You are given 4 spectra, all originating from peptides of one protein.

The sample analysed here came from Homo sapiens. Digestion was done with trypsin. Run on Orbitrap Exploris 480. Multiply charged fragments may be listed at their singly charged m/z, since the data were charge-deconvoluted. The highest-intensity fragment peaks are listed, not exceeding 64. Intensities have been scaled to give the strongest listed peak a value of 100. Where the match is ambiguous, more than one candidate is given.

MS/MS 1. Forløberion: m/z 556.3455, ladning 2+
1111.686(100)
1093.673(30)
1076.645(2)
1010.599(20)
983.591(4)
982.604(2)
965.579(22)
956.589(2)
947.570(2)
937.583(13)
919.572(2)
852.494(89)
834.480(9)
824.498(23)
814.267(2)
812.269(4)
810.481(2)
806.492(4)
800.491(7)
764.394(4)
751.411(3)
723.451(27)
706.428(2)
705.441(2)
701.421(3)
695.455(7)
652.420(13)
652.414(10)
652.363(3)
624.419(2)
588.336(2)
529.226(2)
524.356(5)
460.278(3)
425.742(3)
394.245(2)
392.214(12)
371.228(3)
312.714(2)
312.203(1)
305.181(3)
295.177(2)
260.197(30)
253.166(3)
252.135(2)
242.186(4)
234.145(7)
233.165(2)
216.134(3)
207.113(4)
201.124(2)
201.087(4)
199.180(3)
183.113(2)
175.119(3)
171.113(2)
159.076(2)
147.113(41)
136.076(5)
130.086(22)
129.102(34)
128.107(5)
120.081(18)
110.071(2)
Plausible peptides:
- [Acetyl]-LRVLQAELK, high, 85%
Peak annotations: 128.107 a1, 129.102 y1-H2O, 130.086 y1-NH3, 147.113 y1, 201.087 int. AE, 242.186 y2-H2O, 260.197 y2, 295.177 b2-NH3, 312.203 b2, 371.228 y3-H2O, 394.245 b3-NH3, 460.278 y4, 524.356 b4, 588.336 y5, 624.419 a5, 652.414 b5, 695.455 a6, 701.421 y6, 705.441 b6-H2O, 706.428 b6-NH3, 723.451 b6, 800.491 y7, 824.498 a7, 834.480 b7-H2O, 852.494 b7, 937.583 a8, 947.570 b8-H2O, 956.589 y8, 965.579 b8, 1111.686 precursor

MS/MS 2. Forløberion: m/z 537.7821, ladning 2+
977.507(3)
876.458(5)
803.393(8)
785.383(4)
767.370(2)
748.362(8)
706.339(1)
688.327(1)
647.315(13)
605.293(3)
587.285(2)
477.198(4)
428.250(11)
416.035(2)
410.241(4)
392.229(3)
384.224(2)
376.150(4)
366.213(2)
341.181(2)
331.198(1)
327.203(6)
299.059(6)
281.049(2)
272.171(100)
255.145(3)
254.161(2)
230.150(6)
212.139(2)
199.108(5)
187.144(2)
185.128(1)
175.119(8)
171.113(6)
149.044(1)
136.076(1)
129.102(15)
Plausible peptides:
- PTKTPYDPR, very high, 99%
Peak annotations: 136.076 Imm-Y, 171.113 a2, 175.119 y1, 199.108 b2, 212.139 int. TK-H2O, 230.150 int. TK, 254.161 y2-H2O, 255.145 y2-NH3, 272.171 y2, 327.203 b3, 331.198 int. TKT, 376.150 int. PYD, 410.241 b4-H2O, 428.250 b4, 477.198 int. TPYD, 647.315 y5, 748.362 y6, 785.383 b7-H2O, 803.393 b7, 876.458 y7, 977.507 y8

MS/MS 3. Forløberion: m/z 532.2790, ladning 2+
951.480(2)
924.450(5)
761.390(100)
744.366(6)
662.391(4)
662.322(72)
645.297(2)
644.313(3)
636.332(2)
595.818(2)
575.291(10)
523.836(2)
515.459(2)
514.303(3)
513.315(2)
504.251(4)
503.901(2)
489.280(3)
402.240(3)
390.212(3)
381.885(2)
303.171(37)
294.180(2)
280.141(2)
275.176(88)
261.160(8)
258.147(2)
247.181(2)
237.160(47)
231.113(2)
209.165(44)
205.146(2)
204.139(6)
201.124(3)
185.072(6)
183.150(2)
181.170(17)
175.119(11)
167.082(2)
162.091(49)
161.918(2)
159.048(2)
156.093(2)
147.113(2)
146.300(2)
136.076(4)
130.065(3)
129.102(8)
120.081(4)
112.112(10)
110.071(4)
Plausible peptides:
- [Delta:H(2)C(2)]-IYVSANSGAR, high, 85%
Peak annotations: 112.112 a1, 136.076 Imm-Y, 175.119 y1, 258.147 int. VSA, 275.176 a2, 303.171 b2, 390.212 y4, 402.240 b3, 489.280 b4, 504.251 y5, 575.291 y6, 644.313 y7-H2O, 645.297 y7-NH3, 662.322 y7, 744.366 b7-NH3, 761.390 b7, 924.450 y9

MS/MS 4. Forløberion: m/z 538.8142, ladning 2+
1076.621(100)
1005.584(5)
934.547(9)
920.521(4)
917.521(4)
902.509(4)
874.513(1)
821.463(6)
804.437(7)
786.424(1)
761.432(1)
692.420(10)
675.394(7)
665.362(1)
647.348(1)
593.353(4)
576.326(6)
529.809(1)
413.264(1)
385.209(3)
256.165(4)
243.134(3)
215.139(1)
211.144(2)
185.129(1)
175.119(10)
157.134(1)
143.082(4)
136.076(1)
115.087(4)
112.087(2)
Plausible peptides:
- AALEVYVRR, very high, 99%
Peak annotations: 112.087 Imm-R-NH3, 115.087 a2, 136.076 Imm-Y, 143.082 b2, 157.134 int. AL-CO, 175.119 y1, 185.129 int. AL, 215.139 int. LE-CO, 243.134 int. LE, 256.165 b3, 385.209 b4, 413.264 y3-NH3, 529.809 precursor-H2O²⁺, 576.326 y4-NH3, 593.353 y4, 675.394 y5-NH3, 692.420 y5, 804.437 y6-NH3, 821.463 y6, 874.513 a8, 902.509 b8, 917.521 y7-NH3, 934.547 y7, 1005.584 y8, 1076.621 precursor

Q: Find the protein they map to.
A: Acetyl-CoA carboxylase 1 (ACACA, Q13085).